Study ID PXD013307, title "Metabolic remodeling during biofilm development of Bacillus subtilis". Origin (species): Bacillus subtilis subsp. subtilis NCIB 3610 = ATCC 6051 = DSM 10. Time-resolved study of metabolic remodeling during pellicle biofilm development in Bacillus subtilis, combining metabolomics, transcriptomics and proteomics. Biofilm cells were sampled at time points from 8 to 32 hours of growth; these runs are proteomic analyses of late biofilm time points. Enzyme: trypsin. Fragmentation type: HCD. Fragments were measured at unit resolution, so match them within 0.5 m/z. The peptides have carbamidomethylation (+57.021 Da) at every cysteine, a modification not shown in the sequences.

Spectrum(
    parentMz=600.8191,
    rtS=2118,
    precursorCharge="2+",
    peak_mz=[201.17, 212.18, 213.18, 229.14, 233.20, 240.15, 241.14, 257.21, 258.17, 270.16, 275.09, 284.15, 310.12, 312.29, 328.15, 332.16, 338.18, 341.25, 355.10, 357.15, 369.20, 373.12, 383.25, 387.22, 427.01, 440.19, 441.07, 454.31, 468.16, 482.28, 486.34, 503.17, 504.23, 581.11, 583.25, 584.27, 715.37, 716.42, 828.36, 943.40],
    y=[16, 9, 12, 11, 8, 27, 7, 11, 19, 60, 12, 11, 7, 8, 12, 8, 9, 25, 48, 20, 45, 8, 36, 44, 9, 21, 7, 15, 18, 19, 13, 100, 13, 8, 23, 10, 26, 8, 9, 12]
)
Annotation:
y2 +QK: 275.09
y4 +PM: 503.17
y6 +IV: 715.37
y7 +I: 828.36
y8 +D: 943.40
b3 +EQD: 373.12
b4 +I: 486.34
y2-18: 257.21
b2-18: 240.15
b3-18: 355.10
b4-18: 468.16
b5-18: 581.11
b2 or y2-17: 258.17
y4+i: 504.23
y6+i: 716.42
Call: EQDIIVPMQK (secure, 99%)
Modifications: none; Chemical formula: C52H89N13O17S; Bonds covered: 5 of 9; Protein's organism: Bacillus subtilis; Precursor neutral mass: 1199.624 Da; Stretches of unproven order: E1-Q2, I5-V6, P7-M8, Q9-K10